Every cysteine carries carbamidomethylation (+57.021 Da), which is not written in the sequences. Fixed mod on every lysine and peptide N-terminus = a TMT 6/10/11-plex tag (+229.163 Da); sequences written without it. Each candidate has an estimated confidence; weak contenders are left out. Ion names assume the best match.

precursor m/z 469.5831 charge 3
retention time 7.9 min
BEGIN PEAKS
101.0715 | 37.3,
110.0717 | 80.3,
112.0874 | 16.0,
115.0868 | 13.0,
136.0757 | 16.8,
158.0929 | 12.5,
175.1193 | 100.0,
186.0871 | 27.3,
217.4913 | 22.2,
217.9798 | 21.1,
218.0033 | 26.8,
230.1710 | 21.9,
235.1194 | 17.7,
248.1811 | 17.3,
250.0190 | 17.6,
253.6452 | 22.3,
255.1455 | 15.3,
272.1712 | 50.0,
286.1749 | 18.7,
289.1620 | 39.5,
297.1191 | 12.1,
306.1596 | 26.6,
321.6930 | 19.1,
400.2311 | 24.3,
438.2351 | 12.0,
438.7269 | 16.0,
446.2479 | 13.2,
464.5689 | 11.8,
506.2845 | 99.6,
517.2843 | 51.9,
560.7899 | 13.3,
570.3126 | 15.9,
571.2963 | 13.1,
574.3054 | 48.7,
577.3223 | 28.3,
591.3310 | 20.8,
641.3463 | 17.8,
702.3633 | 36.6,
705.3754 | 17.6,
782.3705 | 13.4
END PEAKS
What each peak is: immonium Q = 101.0715, immonium H = 110.0717, immonium R-NH3 = 112.0874, y1-NH3 = 158.0929, y1 = 175.1193, internal GQ = 186.0871, cleaved tag = 230.1710, internal PH = 235.1194, y4^2 = 253.6452, y2-NH3 = 255.1455, y2 = 272.1712, y5^2 = 289.1620, b2 = 446.2479, y4 = 506.2845, b3 = 517.2843, b4 = 574.3054, y5 = 577.3223, b5 = 702.3633, y6 = 705.3754
Peptide: ESAGQQAPHPR
Probability correct: 0.99
Not ruled out: none
Monoisotopic mass: 1405.7265 Da
Intensity explained: 67%
From protein: Drebrin-like protein (Dbnl, Q9JHL4)
Protein positions: 256-266
Species: Rattus norvegicus
Specificity: one end was not made by the enzyme
Residues the ladder does not order: E1-S2, P8-H9

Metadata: Sample source (organism): Rattus norvegicus. Experimental condition: material: adenohypophysis; multiplexed conditions: negative control and GnRH (gonadorelin) treated. Enzyme used for proteolysis: trypsin. Instrument used: Q Exactive HF. Fragmentation used: HCD.